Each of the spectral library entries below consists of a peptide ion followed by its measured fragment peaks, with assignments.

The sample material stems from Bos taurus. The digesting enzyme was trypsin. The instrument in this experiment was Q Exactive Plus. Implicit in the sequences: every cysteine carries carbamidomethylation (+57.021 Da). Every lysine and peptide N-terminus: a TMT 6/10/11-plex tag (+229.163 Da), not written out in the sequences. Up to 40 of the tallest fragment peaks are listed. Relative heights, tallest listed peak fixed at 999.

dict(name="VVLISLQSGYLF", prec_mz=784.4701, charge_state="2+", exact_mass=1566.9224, mz=np.array([101.071, 102.055, 110.071, 120.081, 136.075, 159.091, 173.128, 201.123, 217.136, 227.103, 230.170, 248.181, 249.158, 279.167, 329.238, 332.807, 362.251, 376.275, 390.256, 418.793, 428.306, 473.327, 541.392, 603.291, 604.645, 626.489, 654.380, 654.471, 723.496, 728.406, 741.502, 757.814, 836.582, 854.591, 982.639, 1036.559, 1108.672, 1126.692, 1528.856, 1529.231]), abundance=np.array([151, 62, 81, 519, 999, 149, 95, 127, 60, 70, 322, 59, 81, 77, 180, 66, 124, 260, 65, 156, 239, 312, 348, 73, 63, 73, 60, 330, 289, 85, 327, 69, 127, 99, 69, 69, 69, 78, 72, 68]), assignment=["Imm-Q", "", "", "Imm-F", "Imm-Y", "", "internal-IS-CO", "internal-IS", "", "", "cleaved tag", "", "", "y2", "b1", "", "", "", "", "", "b2", "", "b3", "", "", "", "", "b4", "b5-H2O", "", "b5", "", "b6-H2O", "b6", "b7", "", "b9-H2O", "b9", "", ""])
Confidence: 0.99

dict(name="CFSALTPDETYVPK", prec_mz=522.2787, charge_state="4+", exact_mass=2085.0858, mz=np.array([110.071, 116.016, 120.081, 133.043, 136.075, 175.119, 185.092, 213.087, 230.170, 237.167, 248.180, 342.129, 343.254, 359.559, 368.891, 376.275, 390.201, 410.770, 425.165, 430.913, 443.176, 470.306, 473.327, 484.304, 538.835, 552.834, 584.397, 588.352, 624.301, 645.865, 655.432, 667.338, 695.337, 720.425, 769.521, 808.421, 884.566, 885.571, 887.584, 909.467]), abundance=np.array([850, 128, 265, 421, 492, 307, 108, 319, 612, 335, 754, 187, 169, 138, 88, 451, 122, 118, 162, 455, 85, 274, 999, 374, 247, 287, 91, 86, 174, 778, 139, 87, 383, 137, 105, 206, 111, 138, 135, 207]), assignment=["", "", "Imm-F", "Imm-C(cam)", "Imm-Y", "", "", "", "cleaved tag", "y2(2+)", "", "internal-PDE", "", "", "", "y1", "b1", "", "", "", "internal-TPDE", "", "y2", "", "", "", "", "", "b3", "", "", "a4", "b4", "", "", "b5", "", "", "", "b6"])
Confidence: 0.99